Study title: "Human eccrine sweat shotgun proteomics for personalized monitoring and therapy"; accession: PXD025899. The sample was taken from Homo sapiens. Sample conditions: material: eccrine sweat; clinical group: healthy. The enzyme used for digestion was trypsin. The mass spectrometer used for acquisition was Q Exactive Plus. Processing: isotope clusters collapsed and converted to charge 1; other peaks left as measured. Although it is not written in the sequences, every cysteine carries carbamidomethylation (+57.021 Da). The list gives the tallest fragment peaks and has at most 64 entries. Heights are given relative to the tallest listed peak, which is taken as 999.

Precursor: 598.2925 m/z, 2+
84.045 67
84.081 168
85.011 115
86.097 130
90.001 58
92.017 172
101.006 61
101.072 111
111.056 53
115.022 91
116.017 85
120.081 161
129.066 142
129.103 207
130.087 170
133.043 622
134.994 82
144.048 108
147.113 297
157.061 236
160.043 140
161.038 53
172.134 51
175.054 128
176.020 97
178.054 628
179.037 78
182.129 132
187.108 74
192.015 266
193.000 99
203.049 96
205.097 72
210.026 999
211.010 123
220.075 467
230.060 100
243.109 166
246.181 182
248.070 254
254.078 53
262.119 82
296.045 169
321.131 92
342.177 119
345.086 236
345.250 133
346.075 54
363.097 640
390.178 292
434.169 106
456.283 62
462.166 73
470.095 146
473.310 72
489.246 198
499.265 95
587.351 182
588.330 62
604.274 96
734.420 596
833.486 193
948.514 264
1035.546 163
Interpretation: CSDVFNQVVK
How sure: 0.99
PTMs: only the fixed ones | Monoisotopic mass: 1194.5703 Da | Mass error: +0.1 ppm | Intensity explained: 55% | Bonds covered: 9 of 9 | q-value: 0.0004 | Source protein: Alcohol dehydrogenase 1 (ADH1, P00330) | Precursor neutral mass: 1194.570 Da | Residues whose order the peaks leave open: none
Explained peaks: {"147.11": "y1", "246.18": "y2", "345.25": "y3", "473.31": "y4", "587.35": "y5", "734.42": "y6", "833.49": "y7", "948.51": "y8", "1035.55": "y9", "248.07": "b2", "363.10": "b3", "462.17": "b4", "129.10": "y1-H2O", "130.09": "y1-NH3", "456.28": "y4-NH3", "230.06": "b2-H2O", "345.09": "b3-H2O", "133.04": "a1", "220.08": "a2", "434.17": "a4", "243.11": "int NQ", "262.12": "int FN", "342.18": "int NQV", "390.18": "int FNQ", "489.25": "int VFNQ", "84.05": "Imm-Q-NH3", "84.08": "Imm-K-NH3", "101.07": "Imm-Q", "120.08": "Imm-F"}